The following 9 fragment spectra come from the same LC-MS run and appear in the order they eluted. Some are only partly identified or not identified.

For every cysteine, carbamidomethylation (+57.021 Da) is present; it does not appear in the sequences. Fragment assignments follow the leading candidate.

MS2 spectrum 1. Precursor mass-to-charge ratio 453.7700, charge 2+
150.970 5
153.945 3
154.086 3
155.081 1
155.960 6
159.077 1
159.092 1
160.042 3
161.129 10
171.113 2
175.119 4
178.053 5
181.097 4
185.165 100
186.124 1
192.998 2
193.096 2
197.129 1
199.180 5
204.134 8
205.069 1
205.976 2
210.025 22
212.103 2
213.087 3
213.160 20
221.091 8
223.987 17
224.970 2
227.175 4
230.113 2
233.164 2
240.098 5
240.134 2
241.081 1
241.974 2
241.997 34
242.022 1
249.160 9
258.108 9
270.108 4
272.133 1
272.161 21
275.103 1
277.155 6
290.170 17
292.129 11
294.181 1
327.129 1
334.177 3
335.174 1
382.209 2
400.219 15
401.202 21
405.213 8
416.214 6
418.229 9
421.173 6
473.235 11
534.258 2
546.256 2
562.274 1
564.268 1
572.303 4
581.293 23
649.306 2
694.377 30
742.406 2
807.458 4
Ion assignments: y2 +E(me)K 290.170; y3 +Q 418.229; y4 +Y 581.293; y5 +I 694.377; y6 +I 807.458; b2 +VI 213.160; y2-H2O 272.161; y3-H2O 400.219; y3-NH3 401.202; y4-NH3 564.268; b6-H2O 742.406; a2 185.165; int. II-CO 199.180; int. II 227.175; int. IY-CO 249.160; int. IY 277.155; int. YQ 292.129; int. IYQ 405.213
Top candidate: VIIYQE(me)K [60%]; VIIYQEK(me) [25%]
These differ only in where the modification sits.
Source protein: Poly(U)-binding-splicing factor PUF60 (Puf60, Q3UEB3); Residues: 501-507

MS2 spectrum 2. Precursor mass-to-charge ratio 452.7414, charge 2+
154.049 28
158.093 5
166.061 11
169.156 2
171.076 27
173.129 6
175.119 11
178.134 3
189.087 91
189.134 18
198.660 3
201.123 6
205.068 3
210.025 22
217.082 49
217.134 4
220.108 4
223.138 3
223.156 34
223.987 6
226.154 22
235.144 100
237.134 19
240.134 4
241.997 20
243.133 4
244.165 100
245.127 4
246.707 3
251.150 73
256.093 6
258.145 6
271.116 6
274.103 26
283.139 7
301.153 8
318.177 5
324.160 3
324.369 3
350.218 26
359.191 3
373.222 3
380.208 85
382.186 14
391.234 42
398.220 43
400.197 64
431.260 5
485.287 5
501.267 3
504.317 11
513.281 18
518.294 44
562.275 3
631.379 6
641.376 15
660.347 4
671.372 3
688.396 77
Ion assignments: y1 +R 175.119; y2 +E(me) 318.177; y3 +L 431.260; y4 +S 518.294; y5 +L 631.379; y6 +G 688.396; b2 +SE 217.082; b3 +G 274.103; y1-NH3 158.093; y2-NH3 301.153; y4-NH3 501.267; y6-NH3 671.372; b3-H2O 256.093; a2 189.087; int. GLS-H2O 240.134; int. GLS 258.145
Top candidate: SEGLSLE(me)R [70%]; SEGLSLER(me) [20%]
These differ only in where the modification sits.
Source protein: Hepatoma-derived growth factor-related protein 2 (Hdgfl2, Q3UMU9); Residues: 450-457

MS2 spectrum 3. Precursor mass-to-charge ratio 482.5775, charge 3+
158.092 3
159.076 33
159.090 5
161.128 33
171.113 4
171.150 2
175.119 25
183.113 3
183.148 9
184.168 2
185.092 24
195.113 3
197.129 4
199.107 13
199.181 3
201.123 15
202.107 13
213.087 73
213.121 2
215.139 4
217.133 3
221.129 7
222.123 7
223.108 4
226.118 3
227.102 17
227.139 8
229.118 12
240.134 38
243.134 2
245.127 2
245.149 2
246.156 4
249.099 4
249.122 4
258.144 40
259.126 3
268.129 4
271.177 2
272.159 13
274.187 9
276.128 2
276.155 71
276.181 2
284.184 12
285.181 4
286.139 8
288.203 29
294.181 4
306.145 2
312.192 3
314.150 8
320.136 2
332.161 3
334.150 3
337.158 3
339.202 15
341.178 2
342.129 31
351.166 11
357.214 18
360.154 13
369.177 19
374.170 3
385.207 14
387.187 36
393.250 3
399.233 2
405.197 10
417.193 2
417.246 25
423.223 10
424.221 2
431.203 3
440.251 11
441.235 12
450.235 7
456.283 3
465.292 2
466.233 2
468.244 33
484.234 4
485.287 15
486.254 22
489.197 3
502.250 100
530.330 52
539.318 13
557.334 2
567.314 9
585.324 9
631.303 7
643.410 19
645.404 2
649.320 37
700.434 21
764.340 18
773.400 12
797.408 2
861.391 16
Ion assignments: no ion series assigned
Top candidate: no confident match

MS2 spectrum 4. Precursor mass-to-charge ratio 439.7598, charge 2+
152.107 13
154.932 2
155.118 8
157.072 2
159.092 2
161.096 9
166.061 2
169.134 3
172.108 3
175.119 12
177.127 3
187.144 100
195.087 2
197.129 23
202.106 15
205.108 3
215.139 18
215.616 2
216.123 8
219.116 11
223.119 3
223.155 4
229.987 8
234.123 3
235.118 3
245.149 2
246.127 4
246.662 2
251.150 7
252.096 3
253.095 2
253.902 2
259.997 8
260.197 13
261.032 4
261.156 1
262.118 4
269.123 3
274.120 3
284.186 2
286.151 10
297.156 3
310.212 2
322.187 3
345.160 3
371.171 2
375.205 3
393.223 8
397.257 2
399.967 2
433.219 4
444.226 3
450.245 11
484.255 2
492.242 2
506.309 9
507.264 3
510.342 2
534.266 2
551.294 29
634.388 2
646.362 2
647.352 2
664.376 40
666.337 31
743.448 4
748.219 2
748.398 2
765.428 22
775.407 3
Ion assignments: y3 +FNR(me) 450.245; y4 +T 551.294; y5 +L 664.376; y6 +T 765.428; b2 +LT 215.139; y1-NH3 172.108; y2-NH3 286.151; y3-NH3 433.219; y4-NH3 534.266; y5-H2O 646.362; y5-NH3 647.352; y6-NH3 748.398; b2-H2O 197.129; b3-H2O 310.212; a2 187.144; int. FN-CO 234.123; int. FN 262.118
Top candidate: LTLTFNR(me) [85%]
Cleavages seen: 4 of 6; Source protein: ATP synthase F(1) complex subunit gamma, mitochondrial (Atp5f1c, Q91VR2); Residues: 271-277

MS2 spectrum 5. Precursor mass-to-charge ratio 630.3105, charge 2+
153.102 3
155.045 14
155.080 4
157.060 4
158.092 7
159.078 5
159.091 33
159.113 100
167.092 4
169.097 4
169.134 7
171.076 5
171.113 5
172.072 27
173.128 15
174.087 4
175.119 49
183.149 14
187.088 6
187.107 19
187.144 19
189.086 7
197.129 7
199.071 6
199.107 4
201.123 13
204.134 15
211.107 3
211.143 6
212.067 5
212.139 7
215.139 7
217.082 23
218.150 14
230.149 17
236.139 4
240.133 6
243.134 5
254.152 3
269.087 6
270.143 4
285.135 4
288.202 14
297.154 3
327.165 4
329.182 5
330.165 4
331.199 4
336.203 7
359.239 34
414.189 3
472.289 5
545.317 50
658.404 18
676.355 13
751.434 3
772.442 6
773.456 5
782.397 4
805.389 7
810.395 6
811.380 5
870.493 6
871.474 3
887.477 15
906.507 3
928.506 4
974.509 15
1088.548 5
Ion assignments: y1 +R 175.119; y2 +L 288.202; y3 +A 359.239; y4 +W 545.317; y5 +I 658.404; y6 +N 772.442; y7 +S(fo) 887.477; y8 +S 974.509; y9 +N 1088.548; b2 +GN 172.072; y1-NH3 158.092; b2-NH3 155.045; b3-NH3 269.087; imm. W 159.091
Top candidate: GNNSS(fo)NIWALR [90%]
Cleavages seen: 9 of 10; Source protein: Beta-adducin (Add2, Q9QYB8); Residues: 78-88

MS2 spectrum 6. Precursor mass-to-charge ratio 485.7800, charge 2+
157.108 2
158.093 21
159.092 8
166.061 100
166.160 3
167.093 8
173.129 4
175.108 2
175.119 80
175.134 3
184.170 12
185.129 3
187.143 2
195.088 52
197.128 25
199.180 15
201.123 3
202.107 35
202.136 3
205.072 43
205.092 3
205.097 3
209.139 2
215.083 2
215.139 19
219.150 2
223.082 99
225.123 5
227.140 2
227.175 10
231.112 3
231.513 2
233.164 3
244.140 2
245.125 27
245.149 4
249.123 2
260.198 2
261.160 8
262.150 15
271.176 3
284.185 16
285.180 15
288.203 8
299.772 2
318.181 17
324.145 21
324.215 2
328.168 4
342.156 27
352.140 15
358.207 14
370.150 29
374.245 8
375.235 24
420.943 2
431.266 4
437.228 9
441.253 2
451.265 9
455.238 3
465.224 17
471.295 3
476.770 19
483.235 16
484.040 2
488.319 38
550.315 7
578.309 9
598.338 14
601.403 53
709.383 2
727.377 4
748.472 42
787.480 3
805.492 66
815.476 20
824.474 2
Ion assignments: y1 +R 175.119; y2 +S 262.150; y3 +L 375.235; y4 +I 488.319; y5 +L 601.403; y6 +F 748.472; y7 +G 805.492; b1 +(fo)-H 166.061; b2 +G 223.082; b3 +F 370.150; b4 +L 483.235; y1-H2O 157.108; y1-NH3 158.093; y2-H2O 244.140; y2-NH3 245.125; y3-NH3 358.207; y4-NH3 471.295; y7-H2O 787.480; b2-H2O 205.072; b3-H2O 352.140; b4-H2O 465.224; b5-H2O 578.309; a2 195.088; a3 342.156; a4 455.238; precursor-H2O++ 476.770; int. LS-CO 173.129; int. LI-CO 199.180; int. LS 201.123; int. GF 205.097; int. LI 227.175; int. FL-CO 233.164; int. FL 261.160; int. GFL 318.181; int. FLI 374.245; int. GFLI 431.266
Top candidate: (fo)-HGFLILSR [90%]
Cleavages seen: 7 of 7; Source protein: Cleavage and polyadenylation specificity factor subunit 1 (Cpsf1, Q9EPU4); Residues: 570-577

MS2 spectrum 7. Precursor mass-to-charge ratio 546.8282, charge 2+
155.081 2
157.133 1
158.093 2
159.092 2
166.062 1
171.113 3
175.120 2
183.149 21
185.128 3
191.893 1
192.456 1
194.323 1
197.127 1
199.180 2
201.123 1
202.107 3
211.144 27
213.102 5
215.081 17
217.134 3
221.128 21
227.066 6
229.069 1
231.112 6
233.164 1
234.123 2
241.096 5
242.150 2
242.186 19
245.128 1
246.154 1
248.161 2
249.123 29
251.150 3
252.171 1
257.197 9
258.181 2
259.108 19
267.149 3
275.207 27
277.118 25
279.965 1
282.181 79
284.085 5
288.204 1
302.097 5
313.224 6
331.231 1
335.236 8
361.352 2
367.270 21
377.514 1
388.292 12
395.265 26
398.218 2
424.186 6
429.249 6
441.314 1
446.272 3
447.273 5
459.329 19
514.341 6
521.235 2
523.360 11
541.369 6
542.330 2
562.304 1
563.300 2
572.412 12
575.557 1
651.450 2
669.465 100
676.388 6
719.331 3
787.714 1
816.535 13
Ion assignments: y2 +KK 275.207; y3 +L 388.292; y4 +A 459.329; y5 +L 572.412; y6 +P 669.465; y6++ 335.236; y7 +F 816.535; b2 +(fo)-TF 277.118; b3 +F 424.186; b4 +P 521.235; y2-H2O 257.197; y2-NH3 258.181; b2-H2O 259.108; a2 249.123; int. LA-CO 157.133; int. PL-CO 183.149; int. LA 185.128; int. PL 211.144; int. FP-CO 217.134; int. LK 242.186; int. FP 245.128; int. PLA 282.181; int. ALK 313.224; int. PLAL 395.265; int. FPLA 429.249; int. PLALK 523.360
Top candidate: (fo)-TFFPLALKK [90%]
Cleavages seen: 6 of 8; Source protein: Zinc finger C2HC domain-containing protein 1A (Zc2hc1a, Q8BJH1); Residues: 25-33

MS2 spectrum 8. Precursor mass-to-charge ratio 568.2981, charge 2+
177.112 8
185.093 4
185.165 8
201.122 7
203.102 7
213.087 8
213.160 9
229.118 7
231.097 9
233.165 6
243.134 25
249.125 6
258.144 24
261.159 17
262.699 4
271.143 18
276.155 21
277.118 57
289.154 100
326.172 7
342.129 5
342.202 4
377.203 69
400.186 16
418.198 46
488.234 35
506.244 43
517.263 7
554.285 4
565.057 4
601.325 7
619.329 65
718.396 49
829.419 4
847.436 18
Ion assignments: y2 +EK 276.155; y3 +T 377.203; y4 +E 506.244; y5 +I 619.329; y6 +V 718.396; y7 +E 847.436; b2 +(fo)-LF 289.154; b3 +E 418.198; b4 +V 517.263; y2-H2O 258.144; y4-H2O 488.234; y5-H2O 601.325; b2-H2O 271.143; b3-H2O 400.186; a2 261.159; int. VI-CO 185.165; int. EV-CO 201.122; int. ET-CO 203.102; int. ET-H2O 213.087; int. VI 213.160; int. EV 229.118; int. ET 231.097; int. IE 243.134; int. FE-CO 249.125; int. FE 277.118; int. EVI 342.202
Top candidate: (fo)-LFEVIETEK [90%]
Cleavages seen: 6 of 8

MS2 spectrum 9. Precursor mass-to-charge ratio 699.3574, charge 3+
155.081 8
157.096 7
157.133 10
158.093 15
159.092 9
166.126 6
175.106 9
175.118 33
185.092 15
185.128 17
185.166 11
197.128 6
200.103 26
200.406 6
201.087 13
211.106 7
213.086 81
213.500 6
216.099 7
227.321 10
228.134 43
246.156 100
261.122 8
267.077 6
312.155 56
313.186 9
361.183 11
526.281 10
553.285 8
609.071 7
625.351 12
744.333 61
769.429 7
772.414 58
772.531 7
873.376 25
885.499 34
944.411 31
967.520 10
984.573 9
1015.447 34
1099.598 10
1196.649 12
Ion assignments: y1 +R 175.118; y2 +A 246.156; y3 +D 361.183; y6 +GYY 744.333; y7 +E 873.376; y8 +A 944.411; y9 +A 1015.447; b2 +VQ 228.134; b10 967.520; y1-NH3 158.093; b2-NH3 211.106; int. GV 157.096; int. LA-CO 157.133; int. LA 185.128; int. AQ 200.103; int. AE 201.087; int. LAQ 313.186
Top candidate: VQGVAELAQALAAEGYYDAR selected as M+1 [90%]
Cleavages seen: 9 of 19; Source protein: Spectrin beta chain (Sptbn4, Q8VIE5); Residues: 486-505

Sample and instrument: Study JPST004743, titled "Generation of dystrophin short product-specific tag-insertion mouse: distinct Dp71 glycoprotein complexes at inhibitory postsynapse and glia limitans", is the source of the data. Origin (species): Mus musculus. The digestion used trypsin. Instrument and fragmentation method: Q Exactive, HCD.